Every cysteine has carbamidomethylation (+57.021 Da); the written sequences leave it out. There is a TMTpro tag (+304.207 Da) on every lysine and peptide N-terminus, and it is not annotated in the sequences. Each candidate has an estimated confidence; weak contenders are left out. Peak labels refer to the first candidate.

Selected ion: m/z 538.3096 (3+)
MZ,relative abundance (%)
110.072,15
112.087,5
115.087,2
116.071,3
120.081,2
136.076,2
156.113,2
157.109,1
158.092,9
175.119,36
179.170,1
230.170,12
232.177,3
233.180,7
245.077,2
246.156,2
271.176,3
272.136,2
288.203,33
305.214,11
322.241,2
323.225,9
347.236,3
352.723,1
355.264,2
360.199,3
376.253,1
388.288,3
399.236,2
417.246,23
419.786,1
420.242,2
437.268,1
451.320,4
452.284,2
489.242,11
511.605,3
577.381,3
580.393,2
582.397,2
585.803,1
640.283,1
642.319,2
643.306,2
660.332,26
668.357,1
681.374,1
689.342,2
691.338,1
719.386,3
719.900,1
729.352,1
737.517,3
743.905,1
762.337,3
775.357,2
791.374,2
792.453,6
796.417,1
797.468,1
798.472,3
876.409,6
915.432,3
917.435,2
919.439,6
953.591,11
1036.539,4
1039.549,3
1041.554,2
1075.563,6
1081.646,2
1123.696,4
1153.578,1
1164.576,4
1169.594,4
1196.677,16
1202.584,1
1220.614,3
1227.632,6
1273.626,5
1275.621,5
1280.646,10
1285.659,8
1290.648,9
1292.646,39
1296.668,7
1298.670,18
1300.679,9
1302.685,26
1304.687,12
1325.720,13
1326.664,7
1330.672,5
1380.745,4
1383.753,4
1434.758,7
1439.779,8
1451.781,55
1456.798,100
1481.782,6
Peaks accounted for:
| m/z | ion |
|---|---|
| 175.119 | y1 |
| 288.203 | y2 |
| 417.246 | y3 |
| 660.332 | y5 |
| 775.357 | y6 |
| 876.409 | y7 |
| 737.517 | b1 |
| 419.786 | b2^2 |
| 953.591 | b3 |
| 1081.646 | b4 |
| 1196.677 | b5 |
| 1325.720 | b6 |
| 719.900 | b7^2 |
| 157.109 | y1-H2O |
| 158.092 | y1-NH3 |
| 271.176 | y2-NH3 |
| 399.236 | y3-H2O |
| 642.319 | y5-H2O |
| 643.306 | y5-NH3 |
| 112.087 | Imm-R-NH3 |
| 305.214 | whole tag |
Shortlist:
#1 KTDQDELR | firm, 99%
Chemical formula: C56[13C]14H119N15[15N]4O23
Monoisotopic mass: 1611.9077 Da
Precursor error: -0.5 ppm
Share of listed intensity explained: 28%
Bonds covered: 7 of 7
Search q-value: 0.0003
Protein match: T-complex protein 1 subunit eta (CCT7, A0A9F2R149)
Location: 101-108
Species: Python bivittatus
Precursor neutral mass: 1611.907 Da
Residues whose order the peaks leave open: none

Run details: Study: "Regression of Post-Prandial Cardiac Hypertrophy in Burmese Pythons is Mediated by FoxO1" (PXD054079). Sampled organism(s): Python bivittatus. Conditions of this sample: material: heart ventricle tissue; mixed: pooled feeding timepoints (TMT multiplex). The enzyme used for digestion was trypsin. For these measurements the instrument was Q Exactive HF-X. Fragments with a clear isotope pattern were recalculated as singly charged ions.